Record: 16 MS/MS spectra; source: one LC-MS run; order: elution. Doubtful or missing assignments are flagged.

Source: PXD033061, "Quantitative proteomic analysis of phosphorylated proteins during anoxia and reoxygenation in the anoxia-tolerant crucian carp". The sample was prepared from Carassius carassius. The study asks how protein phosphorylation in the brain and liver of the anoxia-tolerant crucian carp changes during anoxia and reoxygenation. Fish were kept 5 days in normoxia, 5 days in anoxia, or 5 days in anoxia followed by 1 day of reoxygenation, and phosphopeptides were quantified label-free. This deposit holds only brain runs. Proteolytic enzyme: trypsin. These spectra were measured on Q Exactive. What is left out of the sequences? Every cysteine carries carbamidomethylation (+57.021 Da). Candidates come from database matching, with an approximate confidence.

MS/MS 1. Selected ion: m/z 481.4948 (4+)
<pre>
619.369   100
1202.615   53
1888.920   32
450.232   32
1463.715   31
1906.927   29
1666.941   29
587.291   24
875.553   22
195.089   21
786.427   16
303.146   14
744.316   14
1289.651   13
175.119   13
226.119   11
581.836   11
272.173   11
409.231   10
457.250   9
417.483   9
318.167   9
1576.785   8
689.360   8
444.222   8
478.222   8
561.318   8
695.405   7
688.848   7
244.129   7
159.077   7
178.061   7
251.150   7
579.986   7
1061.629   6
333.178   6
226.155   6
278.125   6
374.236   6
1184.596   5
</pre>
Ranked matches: {"SAS(+79.97)AHNLTADKKPIHPR": "fairly confident, 90%", "S(+79.97)ASAHNLTADKKPIHPR": "doubtful, 5%"}
Annotated peaks, assuming the first: {"b2": 159.077, "y1": 175.119, "y2": 272.173, "y6++": 374.236, "y3": 409.231, "y10++": 581.836, "y5": 619.369, "y12++": 695.405, "y7": 875.553, "y9": 1061.629}

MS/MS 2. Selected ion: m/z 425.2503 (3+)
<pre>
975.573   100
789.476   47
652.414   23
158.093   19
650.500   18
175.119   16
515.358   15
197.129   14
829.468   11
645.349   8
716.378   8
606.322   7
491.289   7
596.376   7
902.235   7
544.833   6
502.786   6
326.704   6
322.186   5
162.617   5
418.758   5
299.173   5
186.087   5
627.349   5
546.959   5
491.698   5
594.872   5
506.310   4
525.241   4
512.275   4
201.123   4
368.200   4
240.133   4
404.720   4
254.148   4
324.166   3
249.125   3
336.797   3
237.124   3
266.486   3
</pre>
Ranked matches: {"NAISVHHALAIK": "fairly confident, 90%"}
Annotated peaks: {"a2": 158.093, "b2": 186.087, "int. IS": 201.123, "b3": 299.173, "int. HAL": 322.186, "int. SVH": 324.166, "y5": 515.358, "y10++": 544.833, "y6": 652.414, "y7": 789.476, "y9": 975.573}

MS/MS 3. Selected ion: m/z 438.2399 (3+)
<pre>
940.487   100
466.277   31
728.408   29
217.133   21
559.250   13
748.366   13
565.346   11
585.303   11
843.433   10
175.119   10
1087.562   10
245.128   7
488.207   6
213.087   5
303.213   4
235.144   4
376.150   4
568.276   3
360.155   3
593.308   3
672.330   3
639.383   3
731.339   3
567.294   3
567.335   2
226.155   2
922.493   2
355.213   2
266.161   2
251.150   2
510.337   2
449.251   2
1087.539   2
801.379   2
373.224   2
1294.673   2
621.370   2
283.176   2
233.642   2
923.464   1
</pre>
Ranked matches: {"KPFPDYVYKR": "confident, 99%"}
Annotated peaks: {"y1": 175.119, "int. PD": 213.087, "int. PF-CO": 217.133, "b2": 226.155, "y3++": 233.642, "int. PF": 245.128, "y4++": 283.176, "y2": 303.213, "b3-H2O": 355.213, "int. FPD": 360.155, "b3": 373.224, "int. PDY": 376.150, "y3-NH3": 449.251, "y3": 466.277, "y4": 565.346, "b5-H2O": 567.294, "b5-NH3": 568.276, "b5": 585.303, "y5": 728.408, "b6-NH3": 731.339, "b6": 748.366, "y6": 843.433, "y7-NH3": 923.464, "y7": 940.487, "y8": 1087.562}

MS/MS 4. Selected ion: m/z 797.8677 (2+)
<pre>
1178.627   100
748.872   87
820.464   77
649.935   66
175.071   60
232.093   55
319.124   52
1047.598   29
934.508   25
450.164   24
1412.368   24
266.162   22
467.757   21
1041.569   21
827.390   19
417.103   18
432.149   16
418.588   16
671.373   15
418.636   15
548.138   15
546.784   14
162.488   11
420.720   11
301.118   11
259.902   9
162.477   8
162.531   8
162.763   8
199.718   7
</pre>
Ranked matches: {"HKLEQAINLMSGS(+79.97)S": "tentative, 45%", "HKLEQAINLMSGSS(+79.97)": "tentative, 40%", "HKLEQAINLMS(+79.97)GSS": "doubtful, 10%"}
Annotated peaks, assuming the first: {"y2-H3PO4": 175.071, "y3-H3PO4": 232.093, "b2": 266.162, "y4-H3PO4": 319.124, "y4": 417.103, "y5-H3PO4": 450.164, "b8++": 467.757, "y5": 548.138, "precursor-H3PO4++": 748.872, "b7": 820.464, "b8": 934.508, "b9": 1047.598, "b10": 1178.627}

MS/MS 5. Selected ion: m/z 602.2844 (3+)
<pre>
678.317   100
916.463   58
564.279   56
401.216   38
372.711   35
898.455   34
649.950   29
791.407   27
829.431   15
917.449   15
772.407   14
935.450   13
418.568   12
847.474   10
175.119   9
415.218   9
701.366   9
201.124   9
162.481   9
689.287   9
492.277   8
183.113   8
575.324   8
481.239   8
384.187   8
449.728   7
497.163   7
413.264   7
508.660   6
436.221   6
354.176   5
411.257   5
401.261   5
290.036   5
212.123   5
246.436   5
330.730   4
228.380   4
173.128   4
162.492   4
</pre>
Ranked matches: {"RLGTFGS(+79.97)AGSINYPER": "fairly confident, 95%", "RLGT(+79.97)FGSAGSINYPER": "doubtful, 5%"}
Annotated peaks, assuming the first: {"int. SI-CO": 173.128, "y1": 175.119, "int. SI-H2O": 183.113, "int. SI": 201.124, "y3-NH3": 384.187, "y3": 401.216, "b9-H3PO4++": 415.218, "y4": 564.279, "b5": 575.324, "y5": 678.317, "y12++": 689.287, "b7-H3PO4": 701.366, "b8-H3PO4": 772.407, "y6": 791.407, "b9-H3PO4": 829.431, "b10-H3PO4": 916.463, "y8-H2O": 917.449, "y8": 935.450}

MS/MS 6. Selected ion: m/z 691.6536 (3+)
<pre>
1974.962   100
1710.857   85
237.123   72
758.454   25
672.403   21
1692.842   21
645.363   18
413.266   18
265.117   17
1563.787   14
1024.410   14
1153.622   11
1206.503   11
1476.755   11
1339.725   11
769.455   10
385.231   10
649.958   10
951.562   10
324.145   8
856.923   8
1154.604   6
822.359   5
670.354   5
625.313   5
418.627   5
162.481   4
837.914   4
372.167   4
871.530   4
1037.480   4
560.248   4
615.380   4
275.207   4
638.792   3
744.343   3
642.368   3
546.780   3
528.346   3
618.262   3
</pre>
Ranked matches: {"TYFSHWSDLS(+79.97)PGSGPVKK": "confident, 98%"}
Annotated peaks: {"a2": 237.123, "b2": 265.117, "y2": 275.207, "int. HW": 324.145, "int. FSH": 372.167, "y8++": 385.231, "y5": 528.346, "b9-H2O++": 560.248, "y6": 615.380, "b5-H2O": 618.262, "y13-H3PO4++": 670.354, "y7": 672.403, "y8": 769.455, "b6": 822.359, "y10-H3PO4": 951.562, "b8": 1024.410, "y12-H3PO4": 1153.622, "b10-H3PO4": 1206.503, "y14-H3PO4": 1476.755, "y15-H3PO4": 1563.787, "y16-H3PO4": 1710.857}

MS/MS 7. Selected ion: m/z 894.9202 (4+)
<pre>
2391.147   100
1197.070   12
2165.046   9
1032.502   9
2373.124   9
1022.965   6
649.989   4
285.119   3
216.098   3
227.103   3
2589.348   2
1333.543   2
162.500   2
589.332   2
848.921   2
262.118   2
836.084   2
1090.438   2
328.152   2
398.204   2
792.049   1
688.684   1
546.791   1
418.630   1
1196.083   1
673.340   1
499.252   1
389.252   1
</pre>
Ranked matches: {"SQS(+79.97)LTNTFNIPETPAAQHQSPSQDEAKAETIR": "leaning, 65%", "SQSLTNT(+79.97)FNIPETPAAQHQSPSQDEAKAETIR": "doubtful, 10%", "SQSLT(+79.97)NTFNIPETPAAQHQSPSQDEAKAETIR": "doubtful, 10%"}
Annotated peaks, assuming the first: {"b2": 216.098, "int. PE": 227.103, "int. FN": 262.118, "b3-H3PO4": 285.119, "int. PET": 328.152, "y3": 389.252, "b4-H3PO4": 398.204, "b5-H3PO4": 499.252, "y5": 589.332, "y19+++": 688.684, "y15++": 848.921, "y19++": 1032.502, "y22++": 1196.083, "y20": 2165.046, "y22-H2O": 2373.124, "y22": 2391.147}

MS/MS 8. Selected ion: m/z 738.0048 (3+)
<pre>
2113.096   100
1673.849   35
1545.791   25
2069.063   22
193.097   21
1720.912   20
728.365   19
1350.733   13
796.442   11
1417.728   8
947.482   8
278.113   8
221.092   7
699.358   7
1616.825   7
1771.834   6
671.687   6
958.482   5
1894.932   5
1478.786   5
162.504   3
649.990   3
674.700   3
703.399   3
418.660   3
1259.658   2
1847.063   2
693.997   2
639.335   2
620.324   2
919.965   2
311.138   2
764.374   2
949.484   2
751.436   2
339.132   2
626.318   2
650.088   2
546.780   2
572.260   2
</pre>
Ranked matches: {"GYGYGAGAGTLS(+79.97)MDKGESLGIK": "tentative, 55%", "GYGYGAGAGT(+79.97)LSMDKGESLGIK": "doubtful, 30%"}
Annotated peaks, assuming the first: {"a2": 193.097, "b2": 221.092, "b3": 278.113, "y7": 703.399, "y20-H3PO4++": 947.482, "y12-H3PO4": 1259.658, "y14-H3PO4": 1417.728, "y16-H3PO4": 1545.791, "y17-H3PO4": 1616.825, "y18-H3PO4": 1673.849, "y18": 1771.834}

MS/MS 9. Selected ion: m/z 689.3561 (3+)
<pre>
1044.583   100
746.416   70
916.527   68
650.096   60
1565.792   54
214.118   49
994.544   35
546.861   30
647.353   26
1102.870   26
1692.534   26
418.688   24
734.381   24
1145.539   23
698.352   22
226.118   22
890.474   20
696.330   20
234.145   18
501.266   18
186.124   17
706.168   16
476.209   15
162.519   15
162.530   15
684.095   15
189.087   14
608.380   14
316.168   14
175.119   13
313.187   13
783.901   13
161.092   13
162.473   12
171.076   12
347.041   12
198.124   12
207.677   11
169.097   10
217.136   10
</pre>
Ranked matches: {"TSVNVVGDSYGAGIVYHLSK": "fairly confident, 90%"}
Annotated peaks: {"a2": 161.092, "b2-H2O": 171.076, "b2": 189.087, "y2": 234.145, "int. VNV": 313.187, "b5": 501.266, "y5": 647.353, "y6": 746.416, "y8": 916.527, "y10": 1044.583, "y15": 1565.792}

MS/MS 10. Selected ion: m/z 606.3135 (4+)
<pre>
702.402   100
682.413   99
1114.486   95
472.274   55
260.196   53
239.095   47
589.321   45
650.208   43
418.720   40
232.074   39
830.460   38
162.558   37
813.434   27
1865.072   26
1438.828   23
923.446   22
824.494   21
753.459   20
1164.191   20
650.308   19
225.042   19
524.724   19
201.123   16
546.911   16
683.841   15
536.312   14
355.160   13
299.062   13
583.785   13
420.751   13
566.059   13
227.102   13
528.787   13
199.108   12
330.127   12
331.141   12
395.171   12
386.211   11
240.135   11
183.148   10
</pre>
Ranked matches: {"ACVIHGGDLKDLSPEQLDDVLK": "fairly confident, 90%"}
Annotated peaks: {"b2": 232.074, "y2": 260.196, "int. DDV": 330.127, "b3": 331.141, "int. PEQ": 355.160, "y9++": 528.787, "b11++": 583.785, "y5": 589.321, "b18+++": 650.308, "b13++": 683.841, "y6": 702.402, "y7-NH3": 813.434, "y7": 830.460, "b9": 923.446}

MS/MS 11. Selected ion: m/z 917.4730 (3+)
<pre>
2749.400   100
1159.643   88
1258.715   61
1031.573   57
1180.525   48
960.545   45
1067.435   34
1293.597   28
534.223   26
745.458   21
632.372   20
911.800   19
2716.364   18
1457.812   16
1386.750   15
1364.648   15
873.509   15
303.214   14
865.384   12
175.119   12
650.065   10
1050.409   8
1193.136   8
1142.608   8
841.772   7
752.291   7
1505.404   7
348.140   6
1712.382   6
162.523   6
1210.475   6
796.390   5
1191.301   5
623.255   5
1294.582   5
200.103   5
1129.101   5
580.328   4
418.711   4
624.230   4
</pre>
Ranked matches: {"NNHQEEISDLLAQVQASQITVEKR": "confident, 99%"}
Annotated peaks: {"y1": 175.119, "int. AQ": 200.103, "y2": 303.214, "b3-H2O": 348.140, "b9++": 534.223, "y10++": 580.328, "b5": 623.255, "y5": 632.372, "y6": 745.458, "b6": 752.291, "b14++": 796.390, "b7": 865.384, "y7": 873.509, "precursor-NH3+++": 911.800, "y8": 960.545, "y9": 1031.573, "b9-NH3": 1050.409, "b9": 1067.435, "y20++": 1129.101, "y10-NH3": 1142.608, "y10": 1159.643, "b10": 1180.525, "y21++": 1193.136, "y11": 1258.715, "b11": 1293.597, "b12": 1364.648, "y13": 1457.812}

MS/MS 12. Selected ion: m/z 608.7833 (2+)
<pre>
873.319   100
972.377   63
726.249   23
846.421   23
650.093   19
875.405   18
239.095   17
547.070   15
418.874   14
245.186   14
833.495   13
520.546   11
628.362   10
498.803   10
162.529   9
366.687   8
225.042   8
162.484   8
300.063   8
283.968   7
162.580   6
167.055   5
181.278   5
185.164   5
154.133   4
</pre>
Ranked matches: {"RGS(+79.97)TDEFVLL": "tentative, 50%", "RGST(+79.97)DEFVLL": "doubtful, 35%"}
Annotated peaks, assuming the first: {"y2": 245.186, "b6": 726.249, "b7": 873.319, "b8": 972.377}

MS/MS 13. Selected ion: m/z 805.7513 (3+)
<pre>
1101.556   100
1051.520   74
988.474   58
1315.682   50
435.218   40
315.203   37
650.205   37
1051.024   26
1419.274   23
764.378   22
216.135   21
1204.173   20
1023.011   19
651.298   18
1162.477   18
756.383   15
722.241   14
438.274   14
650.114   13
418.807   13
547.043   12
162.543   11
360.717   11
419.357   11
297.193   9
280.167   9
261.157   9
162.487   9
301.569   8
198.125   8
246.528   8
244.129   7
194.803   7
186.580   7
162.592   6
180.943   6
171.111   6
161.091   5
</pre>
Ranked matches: {"SKVGSADEVVQTIISHITDSSNK": "fairly confident, 90%"}
Annotated peaks: {"b2-H2O": 198.125, "b2": 216.135, "y2-NH3": 244.129, "y2": 261.157, "b3-H2O": 297.193, "b3": 315.203, "y4": 435.218, "y6": 651.298, "y7": 764.378, "y9": 988.474, "y20++": 1051.024, "y10": 1101.556, "y12": 1315.682}

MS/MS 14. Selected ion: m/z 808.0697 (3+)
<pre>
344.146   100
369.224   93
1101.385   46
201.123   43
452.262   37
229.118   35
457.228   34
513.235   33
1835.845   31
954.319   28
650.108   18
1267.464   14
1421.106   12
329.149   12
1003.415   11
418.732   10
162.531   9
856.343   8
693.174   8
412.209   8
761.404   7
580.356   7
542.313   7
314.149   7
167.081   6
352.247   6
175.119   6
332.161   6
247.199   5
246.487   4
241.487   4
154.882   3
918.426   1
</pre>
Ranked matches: {"DLDLIQSTPMESTLSLKT(+79.97)PPR": "fairly confident, 90%"}
Annotated peaks: {"y1": 175.119, "a2": 201.123, "b2": 229.118, "b3": 344.146, "y3": 369.224, "y4-H3PO4": 452.262, "b4": 457.228, "y5-H3PO4": 580.356, "y16-NH3++": 918.426, "y16-NH3": 1835.845}

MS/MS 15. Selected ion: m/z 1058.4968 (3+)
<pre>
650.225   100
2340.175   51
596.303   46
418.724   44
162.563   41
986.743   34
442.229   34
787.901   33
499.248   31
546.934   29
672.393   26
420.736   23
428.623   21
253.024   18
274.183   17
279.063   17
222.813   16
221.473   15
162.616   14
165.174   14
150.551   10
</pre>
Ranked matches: {"NLSSPEQLTQFQTQVQTGS(+79.97)PPAGTPGPGPTA": "doubtful, 35%", "NLSSPEQLTQFQTQVQTGSPPAGT(+79.97)PGPGPTA": "doubtful, 10%", "NLSS(+79.97)PEQLTQFQTQVQTGSPPAGTPGPGPTA": "doubtful, 5%"}
Annotated peaks, assuming the first: {"y5": 442.229, "b5": 499.248, "y7": 596.303}

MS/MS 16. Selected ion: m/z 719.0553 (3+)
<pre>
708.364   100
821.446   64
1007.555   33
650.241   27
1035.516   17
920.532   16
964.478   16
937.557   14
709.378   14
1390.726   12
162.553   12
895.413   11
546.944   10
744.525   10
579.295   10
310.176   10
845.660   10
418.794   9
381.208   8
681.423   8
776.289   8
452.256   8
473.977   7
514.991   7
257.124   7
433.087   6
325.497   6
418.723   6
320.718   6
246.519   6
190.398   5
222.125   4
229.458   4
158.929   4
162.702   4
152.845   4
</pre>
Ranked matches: {"KLS(+79.97)AVSLGQAISVLGAQAAYK": "leaning, 75%", "KLSAVS(+79.97)LGQAISVLGAQAAYK": "doubtful, 25%"}
Annotated peaks, assuming the first: {"int. GQA": 257.124, "y2": 310.176, "y3": 381.208, "b8++": 418.723, "y4": 452.256, "b5": 579.295, "b7-H3PO4": 681.423, "y7": 708.364, "y8": 821.446, "y9": 920.532, "b10-H3PO4": 937.557, "b9": 964.478, "y10": 1007.555, "b10": 1035.516}